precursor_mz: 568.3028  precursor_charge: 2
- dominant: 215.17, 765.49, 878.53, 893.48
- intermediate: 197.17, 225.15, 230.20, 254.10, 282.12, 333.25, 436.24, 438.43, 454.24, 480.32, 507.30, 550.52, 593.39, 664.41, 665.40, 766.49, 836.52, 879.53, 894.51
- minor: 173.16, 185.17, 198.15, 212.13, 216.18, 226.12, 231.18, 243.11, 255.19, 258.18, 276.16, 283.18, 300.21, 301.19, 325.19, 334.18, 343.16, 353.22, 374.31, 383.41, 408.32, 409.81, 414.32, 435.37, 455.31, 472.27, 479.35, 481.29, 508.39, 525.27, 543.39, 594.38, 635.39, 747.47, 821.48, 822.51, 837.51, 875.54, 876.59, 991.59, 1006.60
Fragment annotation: 276.16 y2, 333.25 y3, 480.32 y4, 593.39 y5, 664.41 y6, 765.49 y7, 383.41 y7++, 836.52 y8, 893.48 y9, 1006.60 y10, 243.11 b2, 300.21 b3, 472.27 b5, 543.39 b6, 258.18 y2-H2O, 747.47 y7-H2O, 875.54 y9-H2O, 438.43 y9-H2O++, 225.15 b2-H2O, 282.12 b3-H2O, 353.22 b4-H2O, 454.24 b5-H2O, 525.27 b6-H2O, 215.17 a2, 343.16 a4, 455.31 b5-H2O M+1, 481.29 y4 M+1, 594.38 y5 M+1, 665.40 y6 M+1, 766.49 y7 M+1, 837.51 y8 M+1, 894.51 y9 M+1
Possible peptides:
1. ELGATALFGEK (confidence 0.99)
Mods: none | Molecular formula: C51H82N12O17 | Theoretical neutral mass: 1134.5921 Da | Precursor error: -0.9 ppm | Share of listed intensity explained: 69% | Cleavages seen: 9 of 10 | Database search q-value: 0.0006 | Precursor neutral mass: 1134.591 Da | Residues the ladder does not order: E10-K11

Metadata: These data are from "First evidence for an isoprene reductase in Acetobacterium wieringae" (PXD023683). Sample conditions: organism: enrichment culture (Acetobacterium wieringae and Comamonas sp.); material: cells; medium: H2/bicarbonate minimal medium; treatment: isoprene; time: 10 days. The protease used was trypsin. Instrument: Orbitrap Fusion Lumos (fragmentation by HCD). MS2 resolution: low (0.5 m/z tolerance).